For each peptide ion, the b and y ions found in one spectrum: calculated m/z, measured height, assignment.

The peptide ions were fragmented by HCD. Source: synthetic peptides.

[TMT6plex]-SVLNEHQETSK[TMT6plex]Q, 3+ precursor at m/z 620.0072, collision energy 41
317.2022	160	b1
416.2707	390	b2
455.2532	280	b6²⁺
504.3343	170	y2
519.2825	230	b7²⁺
529.3547	350	b3
591.3663	270	y3
643.3976	669	b4
692.4140	390	y4
772.4402	999	b5
821.4566	460	y5
949.5152	140	y6

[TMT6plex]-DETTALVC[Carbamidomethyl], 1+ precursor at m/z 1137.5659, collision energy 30
179.0485	20	y1
278.1169	20	y2
345.1971	130	b1
474.2397	170	b2
575.2874	180	b3
676.3351	300	b4
747.3722	789	b5
860.4563	999	b6
959.5247	669	b7

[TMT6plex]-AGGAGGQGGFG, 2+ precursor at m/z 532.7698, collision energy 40
223.1077	749	y2
301.2073	240	b1
358.2288	190	b2
415.2502	450	b3
486.2874	949	b4
543.3088	949	b5
600.3303	999	b6
728.3889	589	b7
785.4103	569	b8
842.4318	979	b9

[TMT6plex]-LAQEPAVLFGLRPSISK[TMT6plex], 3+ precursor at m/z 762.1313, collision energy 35
343.2543	699	b1
376.2757	130	y1
380.7419	130	y5²⁺
414.2914	420	b2
458.7925	30	y6²⁺
463.3078	180	y2
515.3345	30	y7²⁺
542.3500	290	b3
543.8453	70	y8²⁺
576.3918	60	y3
617.3795	60	y9²⁺
663.4238	60	y4
671.3926	649	b4
673.9215	70	y10²⁺
723.4557	50	y11²⁺
758.9742	40	y12²⁺
760.4766	819	y5
768.4453	60	b5
807.5007	999	y13²⁺
811.4850	20	b13²⁺
839.4824	180	b6
872.0220	220	y14²⁺
911.5430	20	b15²⁺
936.0512	260	y15²⁺
938.5508	200	b7
955.0591	20	b16²⁺
971.5698	589	y16²⁺
1051.6349	130	b8
1086.6832	30	y8
1198.7034	40	b9
1233.7517	50	y9
1255.7247	30	b10
1346.8357	30	y10
1368.8088	10	b11
1613.9940	50	y13

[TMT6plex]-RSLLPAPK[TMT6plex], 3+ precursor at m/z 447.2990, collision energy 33
193.6393	20	b1²⁺
237.1679	280	y2²⁺
272.6864	10	y3²⁺
293.6974	130	b3²⁺
321.2128	70	y4²⁺
350.2394	210	b4²⁺
376.2757	200	y1
386.2713	20	b1
398.7657	280	b5²⁺
434.2843	210	b6²⁺
473.3285	999	y2
544.3656	130	y3
586.3874	60	b3
641.4184	190	y4
699.4715	130	b4
867.5613	40	b6

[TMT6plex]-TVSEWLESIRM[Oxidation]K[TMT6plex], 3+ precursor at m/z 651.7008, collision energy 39
331.2179	433	b1
376.2757	566	y1
396.7518	33	y4²⁺
430.2863	233	b2
440.2678	133	y5²⁺
517.3184	183	b3
523.3112	83	y2
646.3609	999	b4
654.3708	67	y8²⁺
715.8957	133	b10²⁺
832.4402	516	b5
945.5243	216	b6
1074.5669	200	b7
1577.8195	50	b11

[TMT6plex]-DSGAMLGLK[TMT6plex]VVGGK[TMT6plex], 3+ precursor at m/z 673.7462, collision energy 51
345.1971	619	b1
376.2757	250	y1
432.2292	220	b2
433.2972	130	y2
489.2506	519	b3
490.3187	410	y3
523.3604	10	y6²⁺
560.2878	999	b4
589.3871	240	y4
666.3915	40	b9²⁺
688.4555	110	y5
691.3282	579	b5
804.4123	210	b6
861.4338	360	b7
974.5178	90	b8

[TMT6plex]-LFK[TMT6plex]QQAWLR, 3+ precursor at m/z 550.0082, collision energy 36
175.1190	799	y1
288.2030	67	y2
343.2543	200	b1
424.2939	200	b3²⁺
488.3232	266	b4²⁺
490.3227	67	b2
545.3195	133	y4
552.3525	533	b5²⁺
579.8509	133	y7²⁺
587.8711	999	b6²⁺
653.3851	333	y8²⁺
673.3780	133	y5
680.9107	533	b7²⁺
737.4528	333	b8²⁺
801.4366	133	y6

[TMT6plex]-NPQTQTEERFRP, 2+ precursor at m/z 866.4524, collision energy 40
344.2131	999	b1
419.2401	70	y3
569.3245	120	b3
657.3360	70	b9²⁺
670.3721	80	b4
694.8495	150	y11²⁺
704.3839	80	y5
808.9208	150	b11²⁺
899.4784	100	b6
1028.5210	110	b7
1157.5636	70	b8
1291.6389	70	y10
1388.6917	100	y11

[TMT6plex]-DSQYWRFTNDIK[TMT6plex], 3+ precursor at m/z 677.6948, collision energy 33
345.1971	699	b1
376.2757	869	y1
432.2292	130	b2
483.7765	20	y6²⁺
489.3598	999	y2
533.2694	260	b6²⁺
560.2878	390	b3
561.8271	40	y7²⁺
604.3867	210	y3
654.8668	70	y8²⁺
657.3275	50	b8²⁺
714.3489	60	b9²⁺
718.4297	160	y4
723.3511	579	b4
771.8624	759	b10²⁺
819.4774	160	y5
828.4044	80	b11²⁺
843.9437	280	y11²⁺
909.4304	100	b5
966.5458	140	y6
1542.7175	30	b10

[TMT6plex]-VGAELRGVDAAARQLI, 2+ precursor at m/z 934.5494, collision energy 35
132.1019	33	y1
329.2386	152	b1
386.2601	54	b2
457.2972	65	b3
529.3456	22	y4
563.8245	174	b9²⁺
585.3411	33	y11²⁺
586.3398	185	b4
599.3431	22	b10²⁺
600.3828	33	y5
634.8616	43	b11²⁺
641.8831	217	y12²⁺
670.3802	43	b12²⁺
671.4199	43	y6
699.4238	54	b5
706.4044	22	y13²⁺
742.4570	999	y7
748.4308	348	b13²⁺
770.4337	43	y15²⁺
812.4600	109	b14²⁺
855.5250	185	b6
857.4839	76	y8
869.0021	152	b15²⁺
912.5464	22	b7
956.5524	22	y9
1013.5738	130	y10
1126.6418	630	b9
1282.7590	43	y12
1339.7532	22	b12

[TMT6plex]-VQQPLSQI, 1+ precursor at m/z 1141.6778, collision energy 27
260.1605	10	y2
329.2386	110	b1
347.1925	20	y3
457.2972	260	b2
557.3293	290	y5
585.3558	999	b3
682.4086	40	b4
685.3879	50	y6
795.4926	280	b5
813.4465	60	y7
882.5247	250	b6
1010.5832	260	b7

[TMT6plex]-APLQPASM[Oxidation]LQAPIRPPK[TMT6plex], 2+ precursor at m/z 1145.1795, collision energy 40
301.2073	999	b1
376.2757	340	y1
398.2601	190	b2
473.3285	110	y2
511.3441	330	b3
570.3813	490	y3
624.9031	30	y9²⁺
639.4027	490	b4
726.4824	40	y4
807.4926	60	b6
894.5247	60	b7
936.6192	220	y6
1007.6563	140	y7
1135.7148	110	y8
1248.7990	160	y9